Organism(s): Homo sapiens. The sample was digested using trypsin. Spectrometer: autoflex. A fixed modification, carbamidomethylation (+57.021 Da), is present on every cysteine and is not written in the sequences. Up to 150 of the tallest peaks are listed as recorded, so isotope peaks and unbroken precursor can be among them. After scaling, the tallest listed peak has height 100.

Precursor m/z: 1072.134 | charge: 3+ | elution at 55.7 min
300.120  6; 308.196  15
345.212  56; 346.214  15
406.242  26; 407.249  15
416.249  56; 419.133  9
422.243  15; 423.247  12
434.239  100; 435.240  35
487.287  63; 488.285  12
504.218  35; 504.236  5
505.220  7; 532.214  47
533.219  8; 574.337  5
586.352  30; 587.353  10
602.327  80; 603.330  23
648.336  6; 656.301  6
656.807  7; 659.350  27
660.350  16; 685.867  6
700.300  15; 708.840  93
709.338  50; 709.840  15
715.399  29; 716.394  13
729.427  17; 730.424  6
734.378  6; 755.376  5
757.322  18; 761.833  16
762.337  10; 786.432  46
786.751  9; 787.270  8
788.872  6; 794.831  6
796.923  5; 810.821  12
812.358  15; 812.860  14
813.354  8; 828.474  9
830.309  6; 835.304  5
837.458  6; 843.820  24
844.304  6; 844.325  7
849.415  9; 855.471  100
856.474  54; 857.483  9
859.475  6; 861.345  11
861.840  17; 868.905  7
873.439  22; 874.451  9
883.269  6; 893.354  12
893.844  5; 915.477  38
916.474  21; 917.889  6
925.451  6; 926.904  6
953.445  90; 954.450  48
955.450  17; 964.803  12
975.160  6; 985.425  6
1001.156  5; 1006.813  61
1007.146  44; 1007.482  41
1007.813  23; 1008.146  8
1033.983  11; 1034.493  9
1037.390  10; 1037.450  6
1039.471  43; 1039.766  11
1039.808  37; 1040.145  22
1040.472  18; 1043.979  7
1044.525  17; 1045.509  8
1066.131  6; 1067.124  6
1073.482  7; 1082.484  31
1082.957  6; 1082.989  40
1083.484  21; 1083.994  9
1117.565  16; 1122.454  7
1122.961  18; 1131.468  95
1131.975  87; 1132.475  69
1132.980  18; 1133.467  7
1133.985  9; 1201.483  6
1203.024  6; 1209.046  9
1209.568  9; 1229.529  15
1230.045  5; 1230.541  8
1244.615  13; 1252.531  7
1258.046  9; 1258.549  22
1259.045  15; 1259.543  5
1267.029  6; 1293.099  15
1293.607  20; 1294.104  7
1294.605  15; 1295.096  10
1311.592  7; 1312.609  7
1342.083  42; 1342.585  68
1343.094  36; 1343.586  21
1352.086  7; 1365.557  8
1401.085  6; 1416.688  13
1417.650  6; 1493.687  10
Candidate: GS(+79.97)PPLPAGPVPSQDITLS(+79.97)S(+79.97)EEEAEVAAPTK
Certainty: probable
Modified residues: phosphorylation on S2, phosphorylation on S18 and phosphorylation on S19 | Elemental formula: C129H211N32O57P3 | Calculated mass: 3213.3809 Da | Explained intensity: 69% | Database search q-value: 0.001 | Protein match: Rab-like protein 6 (RABL6, Q3YEC7) | Location: 453-482
Peak labels:
308.196 internal PPL
345.212 y3
346.214 y3 13C
416.249 y4
419.133 b4
434.239 b5-H3PO4
435.240 b5-H3PO4 13C
487.287 y5
488.285 y5 13C
504.218 a5
505.220 a5 13C
532.214 b5
533.219 b5 13C
586.352 y6
587.353 y6 13C
602.327 b7-H3PO4
603.330 b7-H3PO4 13C
659.350 b8-H3PO4
660.350 b8-H3PO4 13C
700.300 b7
715.399 y7
757.322 b8
761.833 y14-H3PO4++
762.337 y14-H3PO4++ 13C
786.432 y8
810.821 y14++
812.358 y15-H3PO4++
812.860 y15-H3PO4++ 13C
855.471 b10-H3PO4
856.474 b10-H3PO4 13C
857.483 b10-H3PO4 13C2
861.345 y15++
861.840 y15++ 13C
868.905 y16-H3PO4++
915.477 y9
916.474 y9 13C
917.889 y16++
925.451 a10
953.445 b10
954.450 b10 13C
955.450 b10 13C2
1039.471 p-H3PO4+++
1039.808 p-H3PO4+++ 13C
1040.145 p-H3PO4+++ 13C2
1040.472 p-H3PO4+++ 13C3
1044.525 y10
1066.131 p-H2O+++
1082.484 y20-H3PO4++
1082.957 y19++
1082.989 y20-H3PO4++ 13C
1083.484 y20-H3PO4++ 13C2
1083.994 y20-H3PO4++ 13C3
1122.454 y20-H2O++
1122.961 y20-NH3++
1131.468 y20++
1131.975 y20++ 13C
1132.475 y20++ 13C2
1132.980 y20++ 13C3
1209.046 y23-H3PO4++
1229.529 y22++
1258.046 y23++
1258.549 y23++ 13C
1259.045 y23++ 13C2
1259.543 y23++ 13C3
1293.099 y25-H3PO4++
1293.607 y25-H3PO4++ 13C
1294.104 y25-H3PO4++ 13C2
1294.605 y25-H3PO4++ 13C3
1342.083 y25++
1342.585 y25++ 13C
1343.094 y25++ 13C2
1343.586 y25++ 13C3
1493.687 b15